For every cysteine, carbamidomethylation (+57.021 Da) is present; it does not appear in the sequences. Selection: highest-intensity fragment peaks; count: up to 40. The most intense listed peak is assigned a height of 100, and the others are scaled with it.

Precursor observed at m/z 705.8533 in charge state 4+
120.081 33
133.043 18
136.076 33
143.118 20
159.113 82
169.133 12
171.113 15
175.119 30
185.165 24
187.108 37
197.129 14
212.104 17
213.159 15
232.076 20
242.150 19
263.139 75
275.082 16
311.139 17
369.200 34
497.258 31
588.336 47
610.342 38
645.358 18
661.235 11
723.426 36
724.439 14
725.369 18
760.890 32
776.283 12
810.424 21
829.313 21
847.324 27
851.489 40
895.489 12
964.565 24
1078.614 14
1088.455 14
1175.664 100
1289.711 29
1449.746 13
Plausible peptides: {"SVAGCADDALAGLVACNPNLQLLQGHR": "high, 99%"}
Modifications: only the fixed ones
Elemental formula: C117H194N38O39S2
Precursor mass error: +1.2 ppm
Measured neutral mass: 2819.384 Da
Order taken from the database: S1-V2, A3-D8, L10-A11, G25-H26
Annotated peaks: 133.043 Imm-C(cam), 143.118 internal VA-28, 159.113 a(2), 171.113 internal VA, 175.119 y(1), 185.165 internal LV-28, 187.108 b(2), 212.104 internal NP, 213.159 internal LV, 232.076 internal CA, 242.150 internal LQ, 275.082 internal CN, 369.200 y(3), 497.258 y(4), 588.336 y(10)(2+), 610.342 y(5), 645.358 y(11)(2+), 723.426 y(6), 725.369 y(12)(2+), 760.890 y(13)(2+), 776.283 b(8), 810.424 y(14)(2+), 829.313 b(9)-18, 847.324 b(9), 851.489 y(7), 895.489 y(16)(2+), 964.565 y(8), 1078.614 y(9), 1088.455 b(12), 1175.664 y(10), 1289.711 y(11), 1449.746 y(12)

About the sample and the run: This sample is of Homo sapiens origin. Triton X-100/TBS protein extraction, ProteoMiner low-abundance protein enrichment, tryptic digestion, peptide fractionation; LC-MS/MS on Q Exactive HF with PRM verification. Conditions of this sample: material: liver tissue; method: LC-MS/MS, Q Exactive HF. Peptides were fragmented with HCD.